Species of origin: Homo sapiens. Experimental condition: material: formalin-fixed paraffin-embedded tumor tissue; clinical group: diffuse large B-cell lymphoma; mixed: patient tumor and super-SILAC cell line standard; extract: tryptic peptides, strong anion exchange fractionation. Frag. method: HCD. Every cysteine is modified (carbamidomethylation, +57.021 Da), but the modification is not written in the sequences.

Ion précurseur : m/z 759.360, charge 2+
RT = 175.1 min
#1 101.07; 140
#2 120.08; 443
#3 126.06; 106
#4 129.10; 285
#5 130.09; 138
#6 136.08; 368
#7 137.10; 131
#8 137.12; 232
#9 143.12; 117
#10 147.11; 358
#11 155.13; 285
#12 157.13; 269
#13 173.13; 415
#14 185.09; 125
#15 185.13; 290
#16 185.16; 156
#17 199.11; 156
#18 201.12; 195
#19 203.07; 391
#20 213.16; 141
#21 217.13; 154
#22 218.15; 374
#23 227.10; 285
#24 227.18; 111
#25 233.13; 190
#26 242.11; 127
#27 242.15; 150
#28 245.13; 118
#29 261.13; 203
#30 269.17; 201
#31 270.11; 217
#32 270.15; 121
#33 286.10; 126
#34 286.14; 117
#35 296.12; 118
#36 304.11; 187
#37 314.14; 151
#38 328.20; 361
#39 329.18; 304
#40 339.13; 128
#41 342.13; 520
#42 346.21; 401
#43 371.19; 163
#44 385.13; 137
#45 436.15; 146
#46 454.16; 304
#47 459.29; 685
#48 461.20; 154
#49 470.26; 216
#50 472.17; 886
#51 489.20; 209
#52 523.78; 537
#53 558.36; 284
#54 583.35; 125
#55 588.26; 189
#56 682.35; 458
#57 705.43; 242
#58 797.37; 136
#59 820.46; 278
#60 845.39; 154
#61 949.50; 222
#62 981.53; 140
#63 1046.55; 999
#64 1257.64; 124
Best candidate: [-17.0265]-QGTDSPEDFVIQAK (confidence 99%)
Intensity explained: 67% | Source protein: HLA class II histocompatibility antigen, DO beta chain (HLA-DOB, P13765) | Location: 25-38 | Precursor neutral mass: 1516.705 Da | Residues whose order the peaks leave open: Q1-T3
Annotated peaks: y_9+ 1046.55 | b_5+ 472.17 | y_4+ 459.29 | y_9++ 523.78 | int. PED 342.13 | imm F 120.08 | y_3+ 346.21 | int. DS 203.07 | y_2+ 218.15 | y_3-H2O+ 328.20 | y_1+ 147.11 | y_3-NH3+ 329.18 | b_5-H2O+ 454.16 | y_1-H2O+ 129.10 | int. PE 227.10 | y_5+ 558.36 | y_7+ 820.46 | y_6+ 705.43 | y_8+ 949.50 | b_3+ 270.11 | int. PEDF 489.20 | y_2-NH3+ 201.12 | int. PEDFV 588.26 | int. TDS 304.11 | int. VI-CO 185.16 | int. PE-CO 199.11 | int. SPE 314.14 | int. IQ 242.15 | int. VI 213.16 | imm Q 101.07 | y_1-NH3+ 130.09 | b_4+ 385.13 | a_3+ 242.11 | int. TDS-H2O 286.10 | int. SP 185.09 | int. SPE-H2O 296.12